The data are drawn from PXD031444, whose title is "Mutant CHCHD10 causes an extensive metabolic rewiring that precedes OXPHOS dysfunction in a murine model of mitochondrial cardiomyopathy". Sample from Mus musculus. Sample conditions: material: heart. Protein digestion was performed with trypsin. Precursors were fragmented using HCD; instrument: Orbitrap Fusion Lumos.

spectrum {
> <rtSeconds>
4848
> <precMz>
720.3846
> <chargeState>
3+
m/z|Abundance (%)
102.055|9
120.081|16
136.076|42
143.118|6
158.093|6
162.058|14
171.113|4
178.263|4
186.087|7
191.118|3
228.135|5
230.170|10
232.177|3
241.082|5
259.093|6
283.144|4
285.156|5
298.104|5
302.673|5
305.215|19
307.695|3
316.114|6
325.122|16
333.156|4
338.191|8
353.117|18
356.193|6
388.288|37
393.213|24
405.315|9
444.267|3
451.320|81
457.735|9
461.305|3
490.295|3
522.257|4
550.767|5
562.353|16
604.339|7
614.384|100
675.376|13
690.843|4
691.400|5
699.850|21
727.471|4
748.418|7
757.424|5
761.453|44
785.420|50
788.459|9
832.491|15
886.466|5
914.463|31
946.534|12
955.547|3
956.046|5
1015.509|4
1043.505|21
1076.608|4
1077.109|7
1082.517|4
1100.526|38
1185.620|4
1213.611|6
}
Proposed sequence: [TMTpro]-M[Oxidation]YK[Acetyl]EEGLNAFYK[TMTpro], probability 0.90
Formula: C87[13C]14H153N17[15N]4O28S
Error: +2.5 ppm
Protein match: Solute carrier family 25 member 3 (Slc25a3, Q8VEM8)
Organism: Mus musculus
Assignments: 102.055 is Imm-E, 120.081 is Imm-F, 136.076 is Imm-Y, 143.118 is Imm-K(ac), 158.093 is int. NA-CO, 171.113 is int. GL, 186.087 is int. NA, 228.135 is int. LN, 241.082 is int. EE-H2O, 259.093 is int. EE, 285.156 is int. GLN, 298.104 is int. EEG-H2O, 305.215 is cleaved tag, 307.695 is y2²⁺, 316.114 is int. EEG, 333.156 is int. NAF, 356.193 is int. GLNA, 393.213 is b3²⁺, 451.320 is y1, 457.735 is b4²⁺, 522.257 is b5²⁺, 550.767 is b6²⁺, 614.384 is y2, 690.843 is b9-H2O²⁺, 699.850 is b9²⁺, 757.424 is a3, 761.453 is y3, 785.420 is b3, 832.491 is y4, 886.466 is a4, 914.463 is b4, 946.534 is y5, 1015.509 is a5, 1043.505 is b5, 1082.517 is b6-H2O, 1100.526 is b6, 1185.620 is a7, 1213.611 is b7